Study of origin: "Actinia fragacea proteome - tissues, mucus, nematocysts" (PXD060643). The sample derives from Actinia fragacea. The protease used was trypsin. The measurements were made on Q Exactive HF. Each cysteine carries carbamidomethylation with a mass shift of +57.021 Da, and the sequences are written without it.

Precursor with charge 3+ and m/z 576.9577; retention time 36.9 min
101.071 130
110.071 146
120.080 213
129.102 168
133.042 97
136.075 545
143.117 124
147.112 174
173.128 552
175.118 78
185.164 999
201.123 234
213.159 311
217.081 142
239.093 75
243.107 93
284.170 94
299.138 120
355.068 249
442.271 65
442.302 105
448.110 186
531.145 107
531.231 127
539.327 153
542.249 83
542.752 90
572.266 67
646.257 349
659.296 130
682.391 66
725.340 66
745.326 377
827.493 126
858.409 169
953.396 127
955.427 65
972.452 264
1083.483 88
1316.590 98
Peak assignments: 147.112: y1 +K, 284.170: y2 +H, 531.231: y4 +CS, 646.257: y5 +D, 745.326: y6 +V, 858.409: y7 +L, 972.452: y8 +N, 1316.590: y11 +SEQ, 213.159: b2 +LV, 129.102: y1-18, 955.427: y8-17, 1083.483: y9-17, 542.249: y9-17^2+, 185.164: a2, 173.128: int SL-28, 201.123: int SL, 217.081: int SE, 243.107: int QN, 101.071: immonium Q, 110.071: immonium H, 133.042: immonium C(cam), 542.752: y9-17^2+ M+1
Possible peptides:
1. LVSLSEQNLVDCSHK [very high]
Formula: C72H121N21O26S
Precursor error: +0.0 ppm
Share of listed intensity explained: 65%
Bond coverage: 9 of 14
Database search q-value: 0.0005